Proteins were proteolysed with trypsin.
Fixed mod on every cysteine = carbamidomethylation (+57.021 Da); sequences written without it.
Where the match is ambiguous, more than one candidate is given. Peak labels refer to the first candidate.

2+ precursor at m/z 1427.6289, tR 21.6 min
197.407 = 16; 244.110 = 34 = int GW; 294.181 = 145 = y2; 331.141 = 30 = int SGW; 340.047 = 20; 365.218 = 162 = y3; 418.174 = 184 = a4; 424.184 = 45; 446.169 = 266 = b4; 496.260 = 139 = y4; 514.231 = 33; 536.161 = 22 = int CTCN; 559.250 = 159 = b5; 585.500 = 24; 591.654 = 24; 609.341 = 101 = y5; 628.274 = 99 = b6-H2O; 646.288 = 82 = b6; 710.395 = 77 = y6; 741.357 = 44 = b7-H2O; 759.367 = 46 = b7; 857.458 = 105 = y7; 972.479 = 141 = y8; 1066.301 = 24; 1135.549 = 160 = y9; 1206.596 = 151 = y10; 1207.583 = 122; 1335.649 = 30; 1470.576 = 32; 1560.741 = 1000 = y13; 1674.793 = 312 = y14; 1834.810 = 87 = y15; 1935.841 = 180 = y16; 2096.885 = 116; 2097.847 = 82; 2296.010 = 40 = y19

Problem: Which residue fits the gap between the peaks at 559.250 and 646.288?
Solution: A gap of 87.038 fits serine (S), residue mass 87.032.

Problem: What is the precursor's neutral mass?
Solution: 2853.243 Da. Working: subtract the proton mass 1.00728 from the m/z, then multiply by 2.

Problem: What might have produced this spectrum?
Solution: DSGWISLCTCNPQEAYDFTLMAFK
Conf.: 0.99

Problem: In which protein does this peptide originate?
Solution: PorA subunit of pyruvate:flavodoxin oxidoreductase (porA, O68223, Helicobacter pylori), residues 136 to 159 (other genes whose proteins hold it: 7).

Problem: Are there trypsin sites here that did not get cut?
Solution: There are none.

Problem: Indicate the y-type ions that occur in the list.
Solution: y2, y3, y4, y5, y6, y7, y8, y9, y10, y13, y14, y15, y16 and y19.